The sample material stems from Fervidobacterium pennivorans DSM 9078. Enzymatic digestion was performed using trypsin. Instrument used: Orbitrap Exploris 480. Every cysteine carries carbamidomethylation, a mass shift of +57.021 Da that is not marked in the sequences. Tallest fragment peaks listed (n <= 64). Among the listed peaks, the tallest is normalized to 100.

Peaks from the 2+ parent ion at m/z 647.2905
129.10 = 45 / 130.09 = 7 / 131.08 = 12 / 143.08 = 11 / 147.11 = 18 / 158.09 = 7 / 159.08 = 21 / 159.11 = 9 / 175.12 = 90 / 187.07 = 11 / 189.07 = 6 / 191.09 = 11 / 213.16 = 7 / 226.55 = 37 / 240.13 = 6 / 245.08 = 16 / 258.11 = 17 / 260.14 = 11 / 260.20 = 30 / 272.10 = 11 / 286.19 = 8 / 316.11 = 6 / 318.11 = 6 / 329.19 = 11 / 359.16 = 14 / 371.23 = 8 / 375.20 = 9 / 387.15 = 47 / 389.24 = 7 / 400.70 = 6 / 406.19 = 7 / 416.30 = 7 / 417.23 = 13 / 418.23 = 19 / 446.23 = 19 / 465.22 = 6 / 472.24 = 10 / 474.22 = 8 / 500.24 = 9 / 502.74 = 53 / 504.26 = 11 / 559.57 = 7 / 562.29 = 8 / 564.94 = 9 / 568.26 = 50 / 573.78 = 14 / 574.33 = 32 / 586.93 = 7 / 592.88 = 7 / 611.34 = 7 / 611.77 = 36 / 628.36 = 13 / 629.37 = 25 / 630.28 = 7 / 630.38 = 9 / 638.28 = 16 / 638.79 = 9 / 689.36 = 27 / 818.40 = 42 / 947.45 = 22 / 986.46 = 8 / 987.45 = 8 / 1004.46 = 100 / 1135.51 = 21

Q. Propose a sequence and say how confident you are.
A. ASMGEEDKAAER
Match probability: 99%

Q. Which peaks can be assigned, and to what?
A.
  131.08 a2+
  143.08 AA internal
  158.09 y1-NH3+
  159.08 b2+
  175.12 y1+
  187.07 GE internal
  189.07 MG internal
  245.08 ED internal
  272.10 b3-H2O+
  316.11 GEE internal
  318.11 MGE internal
  375.20 y3+
  400.70 y7-H2O++
  446.23 y4+
  465.22 y8-H2O++
  474.22 y8++
  502.74 y9++
  568.26 y10++
  574.33 y5+
  611.77 y11++
  638.28 precursor-H2O++
  689.36 y6+
  818.40 y7+
  947.45 y8+
  986.46 y9-H2O+
  987.45 y9-H2O+ 13C
  1004.46 y9+
  1135.51 y10+

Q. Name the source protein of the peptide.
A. Ornithine carbamoyltransferase (argF, H9UC34), residues 234 to 245.

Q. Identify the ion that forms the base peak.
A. Peak m/z 1004.46 -> y9+: the last 9 residues (GEEDKAAER), charge 1+.

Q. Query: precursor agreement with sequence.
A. The calculated m/z is 647.2906, so the error is -0.2 ppm.